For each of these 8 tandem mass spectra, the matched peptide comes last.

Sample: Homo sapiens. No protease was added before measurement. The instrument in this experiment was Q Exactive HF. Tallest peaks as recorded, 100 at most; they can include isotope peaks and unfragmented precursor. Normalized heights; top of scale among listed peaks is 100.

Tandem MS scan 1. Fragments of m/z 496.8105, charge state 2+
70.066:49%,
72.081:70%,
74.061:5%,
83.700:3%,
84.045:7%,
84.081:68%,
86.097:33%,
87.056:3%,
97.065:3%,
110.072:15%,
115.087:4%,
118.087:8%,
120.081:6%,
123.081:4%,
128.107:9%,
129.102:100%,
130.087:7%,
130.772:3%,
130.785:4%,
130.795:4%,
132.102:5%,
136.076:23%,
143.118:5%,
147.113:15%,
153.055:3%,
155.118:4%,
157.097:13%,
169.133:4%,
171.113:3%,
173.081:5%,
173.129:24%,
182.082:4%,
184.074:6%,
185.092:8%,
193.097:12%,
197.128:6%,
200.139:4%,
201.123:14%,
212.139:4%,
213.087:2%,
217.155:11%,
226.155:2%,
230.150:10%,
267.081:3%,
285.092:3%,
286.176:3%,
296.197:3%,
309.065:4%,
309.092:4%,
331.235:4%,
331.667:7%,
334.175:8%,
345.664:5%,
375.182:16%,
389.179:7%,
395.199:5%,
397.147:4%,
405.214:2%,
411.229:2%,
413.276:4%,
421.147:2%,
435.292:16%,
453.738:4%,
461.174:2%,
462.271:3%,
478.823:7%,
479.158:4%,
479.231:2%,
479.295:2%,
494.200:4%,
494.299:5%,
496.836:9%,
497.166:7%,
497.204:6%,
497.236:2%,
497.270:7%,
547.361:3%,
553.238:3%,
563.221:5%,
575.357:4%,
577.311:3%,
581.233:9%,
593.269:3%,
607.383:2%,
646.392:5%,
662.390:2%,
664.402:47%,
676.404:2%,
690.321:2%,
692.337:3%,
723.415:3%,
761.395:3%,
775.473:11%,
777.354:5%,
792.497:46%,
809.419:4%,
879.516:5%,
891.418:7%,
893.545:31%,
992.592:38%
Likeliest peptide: VTKGLYIAK (0.99)
Modified residues: none; Backbone bonds with an ion: 8 of 8; Residues the ladder does not order: none
Labelled peaks: 147.113: y1+, 331.235: y3+, 494.299: y4+, 607.383: y5+, 664.402: y6+, 792.497: y7+, 893.545: y8+, 201.123: b2+, 662.390: b6+, 775.473: b7+, 129.102: y1-H2O+, 130.087: y1-NH3+, 200.139: y2-H2O+, 173.129: a2+, 334.175: internal GLY, 462.271: internal KGLY, 72.081: immonium V, 74.061: immonium T, 84.081: immonium K-NH3, 86.097: immonium L/I, 136.076: immonium Y

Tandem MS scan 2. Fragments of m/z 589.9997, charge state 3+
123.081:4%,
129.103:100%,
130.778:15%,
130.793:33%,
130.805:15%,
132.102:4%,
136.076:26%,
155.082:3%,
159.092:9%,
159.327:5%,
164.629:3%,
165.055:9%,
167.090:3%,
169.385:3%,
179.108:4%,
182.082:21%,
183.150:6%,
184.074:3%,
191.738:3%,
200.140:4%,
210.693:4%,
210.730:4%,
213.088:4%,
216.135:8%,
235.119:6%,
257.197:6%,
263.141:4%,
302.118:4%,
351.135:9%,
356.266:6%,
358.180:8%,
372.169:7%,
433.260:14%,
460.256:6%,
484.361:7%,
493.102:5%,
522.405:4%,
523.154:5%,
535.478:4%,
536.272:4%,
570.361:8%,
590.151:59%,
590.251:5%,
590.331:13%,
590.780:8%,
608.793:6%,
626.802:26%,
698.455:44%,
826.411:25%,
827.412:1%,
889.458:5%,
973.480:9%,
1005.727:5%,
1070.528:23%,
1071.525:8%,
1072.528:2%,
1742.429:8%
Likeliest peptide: KKKVVDPFSKKDWY (0.90)
Modified residues: none; Backbone bonds with an ion: 6 of 13; Residues the ladder does not order: K3-V4, V5-D6, S9-W13
Labelled peaks: 182.082: y1+, 826.411: y6+, 973.480: y7+, 1070.528: y8+, 257.197: b2+, 129.103: b2++, 484.361: b4+, 698.455: b6+, 570.361: b10-H2O++, 213.088: internal DP, 216.135: internal SK, 356.266: internal KKV, 460.256: internal PFSK, 136.076: immonium Y, 159.092: immonium W, 827.412: y6+ isotope, 1071.525: y8+ isotope, 1072.528: y8+ 2nd isotope

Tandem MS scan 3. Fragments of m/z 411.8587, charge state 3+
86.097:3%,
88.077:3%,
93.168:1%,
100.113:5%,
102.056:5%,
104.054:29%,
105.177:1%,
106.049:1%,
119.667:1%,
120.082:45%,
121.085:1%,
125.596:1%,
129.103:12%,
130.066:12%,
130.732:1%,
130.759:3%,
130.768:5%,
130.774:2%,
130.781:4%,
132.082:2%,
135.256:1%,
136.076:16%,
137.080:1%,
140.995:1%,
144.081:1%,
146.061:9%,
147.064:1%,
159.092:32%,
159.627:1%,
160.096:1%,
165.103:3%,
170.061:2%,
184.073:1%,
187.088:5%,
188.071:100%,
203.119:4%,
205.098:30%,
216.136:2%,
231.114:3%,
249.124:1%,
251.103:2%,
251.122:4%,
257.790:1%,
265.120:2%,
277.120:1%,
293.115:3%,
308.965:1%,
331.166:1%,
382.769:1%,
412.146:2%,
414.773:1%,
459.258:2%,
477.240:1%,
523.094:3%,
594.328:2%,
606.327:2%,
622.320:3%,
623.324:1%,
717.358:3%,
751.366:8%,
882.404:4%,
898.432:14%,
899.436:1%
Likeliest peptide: KSKDYEFMW (0.99)
Modified residues: none; Backbone bonds with an ion: 6 of 8; Residues the ladder does not order: K1-S2, K3-D4
Labelled peaks: 205.098: y1+, 216.136: b2+, 459.258: b4+, 622.320: b5+, 751.366: b6+, 898.432: b7+, 187.088: y1-H2O+, 594.328: a5+, 249.124: internal EF-CO, 265.120: internal YE-CO, 277.120: internal EF, 293.115: internal YE, 102.056: immonium E, 104.054: immonium M, 120.082: immonium F, 136.076: immonium Y, 159.092: immonium W, 121.085: immonium F isotope, 137.080: immonium Y isotope, 160.096: immonium W isotope, 623.324: b5+ isotope, 899.436: b7+ isotope

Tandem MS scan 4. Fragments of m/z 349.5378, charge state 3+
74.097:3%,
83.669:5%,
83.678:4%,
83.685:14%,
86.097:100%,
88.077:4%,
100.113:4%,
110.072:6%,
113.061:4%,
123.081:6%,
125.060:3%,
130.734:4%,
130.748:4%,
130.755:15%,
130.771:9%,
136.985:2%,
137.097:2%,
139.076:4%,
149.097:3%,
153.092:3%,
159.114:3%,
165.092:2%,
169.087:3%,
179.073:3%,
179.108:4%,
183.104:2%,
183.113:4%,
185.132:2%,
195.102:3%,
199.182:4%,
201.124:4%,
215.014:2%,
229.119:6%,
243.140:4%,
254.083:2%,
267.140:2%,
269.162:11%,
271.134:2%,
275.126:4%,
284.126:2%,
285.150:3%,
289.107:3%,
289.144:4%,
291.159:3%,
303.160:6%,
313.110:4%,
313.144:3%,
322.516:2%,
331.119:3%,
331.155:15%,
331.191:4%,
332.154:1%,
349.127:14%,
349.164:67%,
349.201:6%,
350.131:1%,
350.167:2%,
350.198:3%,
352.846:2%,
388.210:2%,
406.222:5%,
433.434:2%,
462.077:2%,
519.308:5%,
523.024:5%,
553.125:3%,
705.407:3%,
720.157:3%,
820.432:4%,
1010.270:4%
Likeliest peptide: ILDSVLHHL (0.99)
Modified residues: none; Backbone bonds with an ion: 5 of 8; Residues the ladder does not order: S4-V5, H8-L9
Labelled peaks: 269.162: y2+, 406.222: y3+, 519.308: y4+, 705.407: y6+, 820.432: y7+, 388.210: y3-H2O+, 199.182: a2+, 86.097: immonium L/I, 110.072: immonium H

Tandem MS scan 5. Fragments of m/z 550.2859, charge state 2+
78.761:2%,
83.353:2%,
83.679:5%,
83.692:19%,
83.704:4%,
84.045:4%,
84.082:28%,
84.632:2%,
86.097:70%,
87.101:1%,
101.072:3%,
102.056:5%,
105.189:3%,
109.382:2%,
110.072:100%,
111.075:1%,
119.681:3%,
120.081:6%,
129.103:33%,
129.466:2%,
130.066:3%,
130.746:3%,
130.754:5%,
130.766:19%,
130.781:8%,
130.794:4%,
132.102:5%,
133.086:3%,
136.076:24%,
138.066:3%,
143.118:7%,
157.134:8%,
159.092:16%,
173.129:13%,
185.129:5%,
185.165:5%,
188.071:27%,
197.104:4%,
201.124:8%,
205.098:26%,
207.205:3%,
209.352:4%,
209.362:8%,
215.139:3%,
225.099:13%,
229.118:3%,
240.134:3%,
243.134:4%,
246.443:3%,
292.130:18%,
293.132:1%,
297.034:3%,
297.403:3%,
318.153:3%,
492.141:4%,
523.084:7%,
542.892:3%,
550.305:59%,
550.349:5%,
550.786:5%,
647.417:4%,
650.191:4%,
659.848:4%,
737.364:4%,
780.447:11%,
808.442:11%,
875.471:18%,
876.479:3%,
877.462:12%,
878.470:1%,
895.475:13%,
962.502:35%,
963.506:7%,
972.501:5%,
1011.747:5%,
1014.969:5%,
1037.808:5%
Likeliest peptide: HSARVGSLSW (0.90)
Modified residues: none; Backbone bonds with an ion: 4 of 9; Residues the ladder does not order: A3-L8
Labelled peaks: 205.098: y1+, 292.130: y2+, 875.471: y8+, 962.502: y9+, 225.099: b2+, 808.442: b8+, 895.475: b9+, 877.462: b9-H2O+, 197.104: a2+, 780.447: a8+, 173.129: internal SL-CO, 201.124: internal SL, 86.097: immonium L/I, 110.072: immonium H, 159.092: immonium W, 87.101: immonium L/I isotope, 111.075: immonium H isotope, 293.132: y2+ isotope, 876.479: y8+ isotope, 878.470: b9-H2O+ isotope, 963.506: y9+ isotope

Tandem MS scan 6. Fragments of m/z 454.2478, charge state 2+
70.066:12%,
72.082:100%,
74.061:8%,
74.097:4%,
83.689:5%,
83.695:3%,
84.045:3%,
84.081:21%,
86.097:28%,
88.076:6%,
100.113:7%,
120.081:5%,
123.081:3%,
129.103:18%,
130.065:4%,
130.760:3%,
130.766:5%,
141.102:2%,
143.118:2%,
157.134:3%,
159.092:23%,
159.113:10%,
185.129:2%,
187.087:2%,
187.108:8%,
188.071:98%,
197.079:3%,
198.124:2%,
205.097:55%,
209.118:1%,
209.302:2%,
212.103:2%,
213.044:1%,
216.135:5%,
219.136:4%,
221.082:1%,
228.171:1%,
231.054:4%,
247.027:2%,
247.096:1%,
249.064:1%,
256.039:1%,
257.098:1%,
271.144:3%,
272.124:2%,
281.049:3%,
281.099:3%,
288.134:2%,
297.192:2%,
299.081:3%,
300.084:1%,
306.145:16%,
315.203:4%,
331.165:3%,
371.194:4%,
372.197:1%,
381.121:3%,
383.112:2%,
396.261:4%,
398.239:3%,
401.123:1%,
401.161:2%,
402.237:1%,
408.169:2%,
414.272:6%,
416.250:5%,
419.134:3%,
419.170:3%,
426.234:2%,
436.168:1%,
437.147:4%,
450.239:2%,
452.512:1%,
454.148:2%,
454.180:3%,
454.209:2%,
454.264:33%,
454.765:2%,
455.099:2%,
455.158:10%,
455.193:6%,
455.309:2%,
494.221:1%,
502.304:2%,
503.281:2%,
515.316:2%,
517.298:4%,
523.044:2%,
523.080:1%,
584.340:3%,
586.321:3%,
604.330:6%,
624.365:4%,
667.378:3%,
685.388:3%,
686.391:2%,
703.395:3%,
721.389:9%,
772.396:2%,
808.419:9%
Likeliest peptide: VSKVSTTW (0.99)
Modified residues: none; Backbone bonds with an ion: 6 of 7; Residues the ladder does not order: S5-T6
Labelled peaks: 205.097: y1+, 306.145: y2+, 494.221: y4+, 721.389: y6+, 808.419: y7+, 187.108: b2+, 315.203: b3+, 414.272: b4+, 703.395: b7+, 187.087: y1-H2O+, 288.134: y2-H2O+, 297.192: b3-H2O+, 396.261: b4-H2O+, 584.340: b6-H2O+, 685.388: b7-H2O+, 159.113: a2+, 198.124: internal SK-H2O, 216.135: internal SK, 228.171: internal KV, 402.237: internal SKVS, 416.250: internal KVST, 72.082: immonium V, 74.061: immonium T, 84.081: immonium K-NH3, 159.092: immonium W, 686.391: b7-H2O+ isotope

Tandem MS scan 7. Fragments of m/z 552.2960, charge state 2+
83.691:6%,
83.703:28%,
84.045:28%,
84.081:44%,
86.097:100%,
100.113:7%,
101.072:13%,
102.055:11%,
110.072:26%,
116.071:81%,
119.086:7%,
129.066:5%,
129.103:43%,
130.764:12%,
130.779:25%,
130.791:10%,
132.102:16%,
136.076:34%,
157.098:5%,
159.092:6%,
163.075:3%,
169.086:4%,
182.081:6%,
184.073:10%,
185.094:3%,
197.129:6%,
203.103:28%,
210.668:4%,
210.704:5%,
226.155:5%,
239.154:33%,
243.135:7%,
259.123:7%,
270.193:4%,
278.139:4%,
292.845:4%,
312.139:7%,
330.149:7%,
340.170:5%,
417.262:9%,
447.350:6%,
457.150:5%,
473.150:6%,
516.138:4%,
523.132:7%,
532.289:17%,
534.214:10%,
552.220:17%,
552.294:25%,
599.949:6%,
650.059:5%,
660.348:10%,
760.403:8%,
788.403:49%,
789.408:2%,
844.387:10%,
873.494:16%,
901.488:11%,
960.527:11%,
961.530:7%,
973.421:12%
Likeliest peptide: RLFDQQLSP (0.99)
Modified residues: none; Backbone bonds with an ion: 7 of 8; Residues the ladder does not order: R1-L2
Labelled peaks: 116.071: y1+, 203.103: y2+, 270.193: b2+, 417.262: b3+, 532.289: b4+, 660.348: b5+, 788.403: b6+, 901.488: b7+, 185.094: y2-H2O+, 873.494: a7+, 552.294: p++, 84.045: immonium Q-NH3, 86.097: immonium L/I, 101.072: immonium Q, 789.408: b6+ isotope

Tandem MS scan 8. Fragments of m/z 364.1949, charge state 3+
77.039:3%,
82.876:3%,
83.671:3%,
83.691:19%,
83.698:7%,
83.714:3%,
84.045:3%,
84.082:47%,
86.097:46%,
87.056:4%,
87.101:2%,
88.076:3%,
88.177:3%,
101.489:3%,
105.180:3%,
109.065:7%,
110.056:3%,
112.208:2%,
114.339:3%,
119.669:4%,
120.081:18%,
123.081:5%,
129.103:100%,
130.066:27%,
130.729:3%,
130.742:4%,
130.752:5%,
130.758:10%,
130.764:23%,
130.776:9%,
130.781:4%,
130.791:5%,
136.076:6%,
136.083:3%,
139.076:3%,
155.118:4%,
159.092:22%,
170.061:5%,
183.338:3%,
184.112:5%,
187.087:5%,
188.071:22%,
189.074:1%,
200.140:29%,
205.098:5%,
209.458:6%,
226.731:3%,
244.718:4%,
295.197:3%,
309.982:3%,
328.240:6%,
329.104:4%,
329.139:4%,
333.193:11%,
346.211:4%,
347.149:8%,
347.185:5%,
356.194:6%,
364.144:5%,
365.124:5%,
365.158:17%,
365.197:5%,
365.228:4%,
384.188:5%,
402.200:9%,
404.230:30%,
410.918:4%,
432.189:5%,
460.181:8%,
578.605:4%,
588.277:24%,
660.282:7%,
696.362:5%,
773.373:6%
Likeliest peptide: KTGDWVAKW (0.99)
Modified residues: none; Backbone bonds with an ion: 5 of 8; Residues the ladder does not order: K1-D4
Labelled peaks: 205.098: y1+, 333.193: y2+, 404.230: y3+, 402.200: b4+, 588.277: b5+, 187.087: y1-H2O+, 384.188: b4-H2O+, 84.082: immonium K-NH3, 159.092: immonium W